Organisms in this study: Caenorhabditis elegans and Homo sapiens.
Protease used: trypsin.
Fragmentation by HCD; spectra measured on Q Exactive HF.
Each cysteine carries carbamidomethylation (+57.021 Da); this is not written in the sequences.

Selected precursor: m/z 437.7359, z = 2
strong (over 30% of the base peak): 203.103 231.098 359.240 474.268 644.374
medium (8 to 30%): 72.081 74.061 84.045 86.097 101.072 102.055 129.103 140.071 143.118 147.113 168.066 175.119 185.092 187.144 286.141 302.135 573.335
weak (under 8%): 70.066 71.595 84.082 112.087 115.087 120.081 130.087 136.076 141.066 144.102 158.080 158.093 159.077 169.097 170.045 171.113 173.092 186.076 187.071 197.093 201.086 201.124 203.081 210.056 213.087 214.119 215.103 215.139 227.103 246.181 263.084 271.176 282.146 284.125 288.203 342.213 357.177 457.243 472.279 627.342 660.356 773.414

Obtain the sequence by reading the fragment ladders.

Precursor neutral mass is 873.457 Da (m/z 437.7359, charge state 2+).

y ladder, starting at 19.018 for water plus a proton, read from the C-terminus:
y1 175.119: +156.101 = R
y2 288.203: +113.084 = L/I
y3 359.240: +71.037 = A
y4 474.268: +115.028 = D
y5 573.335: +99.067 = V
y6 644.374: +71.039 = A
y7 773.414: +129.040 = E
Delta (MH+ - last y): 101.05 = T

b ladder from the N-terminus, baseline proton = 1.007:
b2 231.098: +230.091 = a gap consistent with E + T, or M + V
b3 302.135: +71.037 = A

TEAVDALR matches; calculated mass 873.456 Da. The steps do not tell L from I, so the letters chosen there are not shown by the ladders.

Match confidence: very high, 99%
Labelled peaks: y1+ 175.119, y2+ 288.203, y3+ 359.240, y4+ 474.268, y5+ 573.335, y6+ 644.374, y7+ 773.414, b2+ 231.098, b3+ 302.135, y1-NH3+ 158.093, y2-NH3+ 271.176, y3-NH3+ 342.213, y4-NH3+ 457.243, y6-NH3+ 627.342, b2-H2O+ 213.087, b3-H2O+ 284.125, a1+ 74.061, a2+ 203.103, internal AV-CO 143.118, internal DA-CO 159.077, internal AV 171.113, internal EA-CO 173.092, internal DA 187.071, internal EA 201.086, internal VD 215.103, internal AVD 286.141, internal AVDA 357.177, immonium V 72.081, immonium E-H2O 84.045, immonium L/I 86.097, immonium E 102.055, immonium R-NH3 112.087